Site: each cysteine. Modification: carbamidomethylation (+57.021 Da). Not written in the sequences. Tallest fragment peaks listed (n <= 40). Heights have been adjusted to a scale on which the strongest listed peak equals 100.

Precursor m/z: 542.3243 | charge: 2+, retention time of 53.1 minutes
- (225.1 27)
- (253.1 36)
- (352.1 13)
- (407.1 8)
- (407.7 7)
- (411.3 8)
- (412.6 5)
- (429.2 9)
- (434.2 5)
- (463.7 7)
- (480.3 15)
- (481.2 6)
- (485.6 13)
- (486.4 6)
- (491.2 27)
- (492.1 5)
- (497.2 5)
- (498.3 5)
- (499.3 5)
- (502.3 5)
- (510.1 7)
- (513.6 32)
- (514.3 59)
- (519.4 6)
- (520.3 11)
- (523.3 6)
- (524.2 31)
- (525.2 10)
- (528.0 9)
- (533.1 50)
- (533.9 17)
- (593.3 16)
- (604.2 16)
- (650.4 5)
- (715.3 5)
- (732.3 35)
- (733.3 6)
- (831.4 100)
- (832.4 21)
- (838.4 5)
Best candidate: [Delta:H(2)C(2)]-ILVQLGETGK, 0.80
Marked peaks:
mz,ion
434.2,y4
491.2,y5
604.2,y6
732.3,y7
831.4,y8
253.1,b2
352.1,b3
480.3,b4
593.3,b5
650.4,b6
715.3,y7-NH3
225.1,a2
533.1,precursor-H2O^2
481.2,b4 isotope
492.1,y5 isotope
733.3,y7 isotope
832.4,y8 isotope

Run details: Sample details: run type: standard; material: synthetic tryptic peptide pool. Acquisition: CID on Orbitrap Fusion ETD. The fragment scans are low resolution (about ±0.5 m/z). Material: synthetic peptides.